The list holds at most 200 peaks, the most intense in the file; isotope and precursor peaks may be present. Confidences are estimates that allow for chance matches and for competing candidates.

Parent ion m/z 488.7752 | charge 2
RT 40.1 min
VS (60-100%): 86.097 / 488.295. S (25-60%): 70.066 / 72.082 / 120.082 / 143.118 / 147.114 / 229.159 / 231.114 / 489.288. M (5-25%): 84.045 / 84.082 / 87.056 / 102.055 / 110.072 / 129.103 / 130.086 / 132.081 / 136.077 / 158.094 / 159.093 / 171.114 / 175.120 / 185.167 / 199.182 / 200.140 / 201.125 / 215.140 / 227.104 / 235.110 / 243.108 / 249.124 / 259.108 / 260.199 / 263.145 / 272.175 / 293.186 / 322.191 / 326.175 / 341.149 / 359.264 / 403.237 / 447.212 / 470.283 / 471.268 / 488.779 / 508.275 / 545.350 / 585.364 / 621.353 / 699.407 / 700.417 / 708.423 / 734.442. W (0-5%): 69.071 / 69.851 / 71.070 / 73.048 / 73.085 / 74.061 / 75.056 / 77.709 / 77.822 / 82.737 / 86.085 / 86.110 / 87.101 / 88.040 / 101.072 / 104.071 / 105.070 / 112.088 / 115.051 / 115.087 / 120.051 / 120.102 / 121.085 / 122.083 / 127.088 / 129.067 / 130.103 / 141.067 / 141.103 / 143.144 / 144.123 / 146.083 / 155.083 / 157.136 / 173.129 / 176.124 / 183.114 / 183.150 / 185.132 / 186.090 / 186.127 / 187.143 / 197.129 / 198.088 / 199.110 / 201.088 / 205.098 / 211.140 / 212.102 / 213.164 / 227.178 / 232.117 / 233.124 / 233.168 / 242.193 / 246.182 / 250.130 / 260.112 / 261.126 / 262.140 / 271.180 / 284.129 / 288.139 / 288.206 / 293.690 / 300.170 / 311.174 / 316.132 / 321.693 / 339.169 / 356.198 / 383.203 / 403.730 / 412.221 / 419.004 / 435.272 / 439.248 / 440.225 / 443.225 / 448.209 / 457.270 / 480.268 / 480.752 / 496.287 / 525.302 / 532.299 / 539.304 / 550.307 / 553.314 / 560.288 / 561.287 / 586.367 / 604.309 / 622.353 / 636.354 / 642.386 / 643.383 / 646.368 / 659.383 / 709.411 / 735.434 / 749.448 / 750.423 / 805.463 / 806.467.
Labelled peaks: 175.12 (y1+), 322.19 (y2+), 508.28 (y3+), 621.35 (y4+), 311.17 (y4++), 734.44 (y5+), 115.05 (b1+), 243.11 (b2+), 356.20 (b3+), 158.09 (y1-NH3+), 339.17 (b3-NH3+), 87.06 (a1+), 480.27 (precursor-NH3++), 84.05 (immonium Q-NH3), 86.10 (immonium L/I), 101.07 (immonium Q), 112.09 (immonium R-NH3), 120.08 (immonium F), 159.09 (immonium W), 87.10 (immonium L/I iso1), 121.09 (immonium F iso1), 176.12 (y1+ iso1), 622.35 (y4+ iso1)
Proposed peptides: {"[+57.0215]-GQILWFR": "fair, 75%"}
Observed mass: 975.536 Da

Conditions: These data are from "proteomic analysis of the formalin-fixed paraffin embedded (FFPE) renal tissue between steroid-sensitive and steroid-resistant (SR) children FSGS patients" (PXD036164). The sample was prepared from Homo sapiens. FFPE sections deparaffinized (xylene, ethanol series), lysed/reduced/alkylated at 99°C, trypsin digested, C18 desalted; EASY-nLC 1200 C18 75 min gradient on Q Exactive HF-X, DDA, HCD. Sample conditions: material: kidney biopsy, formalin-fixed paraffin-embedded; clinical group: focal segmental glomerulosclerosis (children). The peptides result from digestion with trypsin. Fragmentation: HCD.